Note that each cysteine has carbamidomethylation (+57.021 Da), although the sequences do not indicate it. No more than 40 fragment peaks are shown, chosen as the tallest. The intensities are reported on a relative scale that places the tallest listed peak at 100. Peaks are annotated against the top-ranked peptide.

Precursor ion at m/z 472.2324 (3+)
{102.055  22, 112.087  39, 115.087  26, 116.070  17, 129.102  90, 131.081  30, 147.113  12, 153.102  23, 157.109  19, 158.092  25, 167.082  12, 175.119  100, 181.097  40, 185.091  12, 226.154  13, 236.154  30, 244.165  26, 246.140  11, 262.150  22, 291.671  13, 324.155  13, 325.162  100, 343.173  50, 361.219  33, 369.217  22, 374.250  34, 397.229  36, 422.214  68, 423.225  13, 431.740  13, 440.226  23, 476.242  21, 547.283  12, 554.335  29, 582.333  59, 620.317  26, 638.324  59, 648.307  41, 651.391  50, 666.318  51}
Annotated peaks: {"175.119": "y1 +R", "374.250": "y3 +AK", "236.154": "y4++ +P", "343.173": "b3 +EGR", "440.226": "b4 +P", "666.318": "b6 +PE", "157.109": "y1-H2O", "158.092": "y1-NH3", "554.335": "y5-H3PO4", "651.391": "y6-H3PO4", "325.162": "b3-H2O", "422.214": "b4-H2O", "648.307": "b6-H2O", "102.055": "a1", "638.324": "a6", "324.155": "internal PPE", "112.087": "imm(R-NH3)"}
Ranked matches:
1. EGRPPEPT[Phospho]PAKR [confident, 99%]
Modified residues: phosphorylation on T8; Molecular formula: C57H96N19O21P; Share of listed intensity explained: 57%; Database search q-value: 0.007; Protein's organism: Homo sapiens

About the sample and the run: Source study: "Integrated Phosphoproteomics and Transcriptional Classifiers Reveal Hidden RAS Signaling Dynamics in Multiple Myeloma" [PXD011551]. The biological material was derived from Homo sapiens. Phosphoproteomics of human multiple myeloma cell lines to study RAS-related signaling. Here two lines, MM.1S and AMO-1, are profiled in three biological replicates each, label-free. Sample conditions: health: multiple myeloma; strain: MM.1S; extract: phosphopeptide enrichment (Fe3+-IMAC). Enzymatic digestion was performed using trypsin. Which instrument and fragmentation? Q Exactive Plus and HCD.